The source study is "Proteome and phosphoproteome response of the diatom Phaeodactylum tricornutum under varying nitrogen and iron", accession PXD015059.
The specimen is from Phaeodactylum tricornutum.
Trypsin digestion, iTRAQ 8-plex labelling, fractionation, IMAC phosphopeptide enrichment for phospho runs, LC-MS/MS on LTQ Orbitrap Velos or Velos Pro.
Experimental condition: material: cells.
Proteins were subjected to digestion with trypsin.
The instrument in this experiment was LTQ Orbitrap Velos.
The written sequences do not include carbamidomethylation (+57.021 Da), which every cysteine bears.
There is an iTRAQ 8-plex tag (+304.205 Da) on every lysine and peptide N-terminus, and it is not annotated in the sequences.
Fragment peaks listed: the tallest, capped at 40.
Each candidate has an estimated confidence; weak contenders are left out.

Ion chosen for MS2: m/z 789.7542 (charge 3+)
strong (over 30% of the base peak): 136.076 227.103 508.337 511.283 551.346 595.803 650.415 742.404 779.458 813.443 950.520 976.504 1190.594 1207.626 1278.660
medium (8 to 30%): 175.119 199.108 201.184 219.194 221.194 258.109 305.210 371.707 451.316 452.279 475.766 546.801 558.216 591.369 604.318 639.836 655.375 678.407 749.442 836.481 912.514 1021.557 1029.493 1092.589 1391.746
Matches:
1. FVVQ(deam)GNAADAIYASM(ox)GK	0.99
Theoretical neutral mass: 2366.2402 Da | Bonds covered: 16 of 16 | Protein match: Mitochondrial phosphate carrier protein (PTTT1_LOCUS47326, A0A8J9SF90) | Residues the ladder does not order: none
Interpreted peaks: b_10+ at 1278.660, y_2+ at 508.337, b_3+ at 650.415, y_4+ at 742.404, y_6+ at 976.504, b_2+ at 551.346, b_9-NH3+ at 1190.594, immonium Y at 136.076, y_5+ at 813.443, b_6+ at 950.520, b_4+ at 779.458, b_9+ at 1207.626, b_1+ at 452.279, y_1+ at 451.316, y_4-CH4SO+ at 678.407, y_5-CH4SO+ at 749.442, b_11+ at 1391.746, b_7+ at 1021.557, AAD internal at 258.109, cleaved tag at 305.210, y_3+ at 655.375, b_5+ at 836.481, y_4++ at 371.707, b_8+ at 1092.589